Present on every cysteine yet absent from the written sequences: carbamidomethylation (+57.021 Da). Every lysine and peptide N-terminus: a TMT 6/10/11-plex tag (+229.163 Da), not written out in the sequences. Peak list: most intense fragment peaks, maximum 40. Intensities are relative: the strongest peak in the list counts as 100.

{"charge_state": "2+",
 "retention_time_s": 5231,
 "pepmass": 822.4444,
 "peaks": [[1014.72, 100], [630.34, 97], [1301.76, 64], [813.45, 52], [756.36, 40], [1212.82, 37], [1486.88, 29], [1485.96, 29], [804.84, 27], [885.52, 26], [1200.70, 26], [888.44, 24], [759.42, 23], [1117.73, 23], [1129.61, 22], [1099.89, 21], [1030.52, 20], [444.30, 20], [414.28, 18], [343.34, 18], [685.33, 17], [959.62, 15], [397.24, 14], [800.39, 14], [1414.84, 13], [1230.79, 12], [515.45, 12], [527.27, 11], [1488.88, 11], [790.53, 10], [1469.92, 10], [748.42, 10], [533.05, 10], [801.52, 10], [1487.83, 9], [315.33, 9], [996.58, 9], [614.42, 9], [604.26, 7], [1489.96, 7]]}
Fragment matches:
414.28 y4
527.27 y5
614.42 y6
685.33 y7
756.36 y8
885.52 y9
1014.72 y10
1129.61 y11
1200.70 y12
1301.76 y13
343.34 b1
444.30 b2
515.45 b3
630.34 b4
759.42 b5
888.44 b6
959.62 b7
1030.52 b8
1117.73 b9
1230.79 b10
1469.92 b13
397.24 y4-NH3
996.58 y10-H2O
1212.82 b10-H2O
315.33 a1
813.45 prec-H2O++
Putative IDs: {"LTADEEAASLPAAR": 0.99}
Error: +0.8 ppm; Bond coverage: 11 of 13; Protein: Mannosyl-oligosaccharide glucosidase (PAPYR_18, A0ABQ8UWK2); Position in protein: 265-278; Measured neutral mass: 1642.874 Da; Order not shown by the fragments: P11-A13

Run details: The sample originates from Paratrimastix pyriformis. The sample: material: cells; tmt channels: differential centrifugation subcellular fractions (LOPIT). For digestion, trypsin was used. The instrument in this experiment was Orbitrap Fusion; ions were fragmented by CID. Fragment masses are of low resolution, good to about 0.5 m/z.